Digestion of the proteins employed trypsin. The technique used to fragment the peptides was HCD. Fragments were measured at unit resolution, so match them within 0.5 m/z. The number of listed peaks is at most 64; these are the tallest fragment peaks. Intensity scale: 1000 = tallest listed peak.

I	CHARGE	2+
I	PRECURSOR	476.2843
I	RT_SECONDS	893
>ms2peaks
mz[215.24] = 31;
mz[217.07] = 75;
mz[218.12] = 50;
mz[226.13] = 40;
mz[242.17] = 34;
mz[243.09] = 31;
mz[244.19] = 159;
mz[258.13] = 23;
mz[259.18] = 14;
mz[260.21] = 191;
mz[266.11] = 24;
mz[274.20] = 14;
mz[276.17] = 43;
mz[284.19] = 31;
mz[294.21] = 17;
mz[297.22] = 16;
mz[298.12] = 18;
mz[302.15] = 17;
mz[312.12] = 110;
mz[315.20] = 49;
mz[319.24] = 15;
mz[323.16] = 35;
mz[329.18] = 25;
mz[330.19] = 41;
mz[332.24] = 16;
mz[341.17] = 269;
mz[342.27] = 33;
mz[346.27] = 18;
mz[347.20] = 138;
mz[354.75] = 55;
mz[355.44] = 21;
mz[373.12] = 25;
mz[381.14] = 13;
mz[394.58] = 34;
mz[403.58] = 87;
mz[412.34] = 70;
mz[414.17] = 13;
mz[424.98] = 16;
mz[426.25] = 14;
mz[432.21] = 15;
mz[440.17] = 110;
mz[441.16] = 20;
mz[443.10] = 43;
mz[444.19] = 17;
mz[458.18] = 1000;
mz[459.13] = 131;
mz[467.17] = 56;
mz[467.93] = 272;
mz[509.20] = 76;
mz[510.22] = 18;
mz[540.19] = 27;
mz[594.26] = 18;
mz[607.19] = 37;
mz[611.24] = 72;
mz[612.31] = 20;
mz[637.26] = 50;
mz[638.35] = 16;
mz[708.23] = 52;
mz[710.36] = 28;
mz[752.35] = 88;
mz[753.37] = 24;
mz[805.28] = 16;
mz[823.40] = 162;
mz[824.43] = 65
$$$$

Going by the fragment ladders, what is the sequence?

Given a precursor m/z of 476.2843 and a charge of 2+, the neutral mass equals 950.554 Da.

y ions in order from the C-terminus, measured from water plus a proton (19.018):
y2 244.19: +225.17 = a gap (could be K/Q + P, in either order)
y3 341.17: +96.98 = P
y5 509.20: +168.03 = a gap (could be A + P, in either order)
y6 637.26: +128.06 = K/Q
y7 752.35: +115.09 = D
y8 823.40: +71.05 = A
Intact peptide (MH+) less the final y ion: 128.16 = K/Q

The b series goes from the N-terminus, and its starting value is a proton (1.007):
b 315.20: +314.19 = a gap (could be K/Q + W, in either order)
b 443.10: +127.90 = K/Q
b 540.19: +97.09 = P
b 611.24: +71.05 = A
b 708.23: +96.99 = P
From the last b ion to the whole peptide (MH+ - H2O): 225.32 = a gap (could be K/Q + P, in either order)

Partial sequence: (K/Q)AD(K/Q)PAP<225.17>.

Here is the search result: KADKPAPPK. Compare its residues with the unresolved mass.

PK weighs 225.148, for the gap of 225.17.
Calculated mass 950.555 Da; observed 950.554 Da.

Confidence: very high, 99%
Ions assigned:
- 244.19: y2
- 341.17: y3
- 509.20: y5
- 637.26: y6
- 752.35: y7
- 823.40: y8
- 315.20: b3
- 443.10: b4
- 540.19: b5
- 611.24: b6
- 708.23: b7
- 226.13: y2-H2O
- 323.16: y3-H2O
- 444.19: b4 M+1
- 510.22: y5 M+1
- 612.31: b6 M+1
- 638.35: y6 M+1
- 753.37: y7 M+1
- 824.43: y8 M+1